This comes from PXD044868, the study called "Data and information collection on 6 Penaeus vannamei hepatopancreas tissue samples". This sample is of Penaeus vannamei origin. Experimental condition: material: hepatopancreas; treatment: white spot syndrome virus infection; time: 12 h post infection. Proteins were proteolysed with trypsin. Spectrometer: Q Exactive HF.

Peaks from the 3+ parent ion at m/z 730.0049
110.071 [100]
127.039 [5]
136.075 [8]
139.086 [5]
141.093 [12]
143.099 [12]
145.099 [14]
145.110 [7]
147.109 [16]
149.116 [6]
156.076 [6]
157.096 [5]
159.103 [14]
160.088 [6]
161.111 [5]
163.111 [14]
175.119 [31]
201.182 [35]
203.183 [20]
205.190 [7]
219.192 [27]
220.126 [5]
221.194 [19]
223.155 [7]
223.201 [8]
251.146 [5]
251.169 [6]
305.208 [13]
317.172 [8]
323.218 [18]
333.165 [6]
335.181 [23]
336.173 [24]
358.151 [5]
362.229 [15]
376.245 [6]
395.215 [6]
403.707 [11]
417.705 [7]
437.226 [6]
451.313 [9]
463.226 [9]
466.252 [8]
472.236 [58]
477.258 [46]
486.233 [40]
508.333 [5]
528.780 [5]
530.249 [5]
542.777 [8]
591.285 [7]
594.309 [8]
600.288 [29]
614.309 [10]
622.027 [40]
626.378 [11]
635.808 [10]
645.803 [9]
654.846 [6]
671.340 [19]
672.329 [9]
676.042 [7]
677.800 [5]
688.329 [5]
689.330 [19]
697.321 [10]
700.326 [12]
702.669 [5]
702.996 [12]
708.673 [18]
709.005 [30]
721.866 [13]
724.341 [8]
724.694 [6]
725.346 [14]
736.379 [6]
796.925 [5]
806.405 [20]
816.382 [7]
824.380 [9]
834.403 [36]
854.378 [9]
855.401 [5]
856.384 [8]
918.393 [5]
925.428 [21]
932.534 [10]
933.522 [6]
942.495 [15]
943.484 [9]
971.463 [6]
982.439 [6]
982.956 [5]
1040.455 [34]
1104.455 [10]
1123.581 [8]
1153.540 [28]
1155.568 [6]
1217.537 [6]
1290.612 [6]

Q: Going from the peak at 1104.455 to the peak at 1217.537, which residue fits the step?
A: Measured gap 113.082 versus residue mass 113.084: a match to leucine or isoleucine (L/I).

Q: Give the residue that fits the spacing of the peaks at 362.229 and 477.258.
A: The gap amounts to 115.029; the matching residue is aspartate (D) at residue mass 115.027.

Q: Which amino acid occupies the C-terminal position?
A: That is arginine (R).

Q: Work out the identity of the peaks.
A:
mz,ion
175.119,y1
530.249,y4
918.393,y7
1104.455,y9
1217.537,y10
677.800,y11(2+)
856.384,y14(2+)
362.229,b1
477.258,b2
614.309,b3
671.340,b4
336.173,b4(2+)
834.403,b5
417.705,b5(2+)
971.463,b6
486.233,b6(2+)
542.777,b7(2+)
600.288,b8(2+)
635.808,b9(2+)
700.326,b10(2+)
395.215,y3-CH4SO
466.252,y4-CH4SO
594.309,y5-CH4SO
725.346,y6-CH4SO
925.428,y8-CH4SO
1040.455,y9-CH4SO
1153.540,y10-CH4SO
645.803,y11-CH4SO(2+)
816.382,b5-H2O
591.285,b8-H2O(2+)
806.405,a5
708.673,p-CH4SO(3+)
358.151,HGY internal
110.071,immonium H
136.075,immonium Y
709.005,p-CH4SO(3+) iso1

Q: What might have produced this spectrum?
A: [iTRAQ8plex]-GDHGYHLDAEMQAHM[Oxidation]R 95%; or [iTRAQ8plex]-GDHGYHLDAEM[Oxidation]QAHMR 5%

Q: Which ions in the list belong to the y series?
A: y1, y4, y7, y9, y10, y11 and y14.

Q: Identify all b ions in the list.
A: b1, b2, b3, b4, b5, b6, b7, b8, b9 and b10.